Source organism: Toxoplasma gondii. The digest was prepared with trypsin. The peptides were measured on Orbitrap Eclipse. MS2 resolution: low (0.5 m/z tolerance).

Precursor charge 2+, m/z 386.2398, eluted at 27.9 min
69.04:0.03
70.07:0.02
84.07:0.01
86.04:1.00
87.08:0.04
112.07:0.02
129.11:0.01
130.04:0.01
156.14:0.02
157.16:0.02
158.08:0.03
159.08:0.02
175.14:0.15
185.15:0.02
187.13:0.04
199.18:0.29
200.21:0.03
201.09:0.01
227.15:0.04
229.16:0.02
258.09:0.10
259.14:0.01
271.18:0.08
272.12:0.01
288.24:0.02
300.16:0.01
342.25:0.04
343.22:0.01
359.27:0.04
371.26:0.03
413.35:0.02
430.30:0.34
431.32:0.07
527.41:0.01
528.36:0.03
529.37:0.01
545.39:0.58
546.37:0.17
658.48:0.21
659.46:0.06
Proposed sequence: LLDAALR (prob. 65%); or IIDAALR (prob. 35%)
The sequence fits with Ile and with Leu.
Precursor neutral mass: 770.465 Da
Fragment assignments for the first candidate: 158.08 y1-NH3, 175.14 y1, 199.18 a2, 227.15 b2, 271.18 y2-NH3, 288.24 y2, 359.27 y3, 430.30 y4, 431.32 y4 iso1, 528.36 y5-NH3, 529.37 y5-NH3 iso1, 545.39 y5, 546.37 y5 iso1, 658.48 y6, 659.46 y6 iso1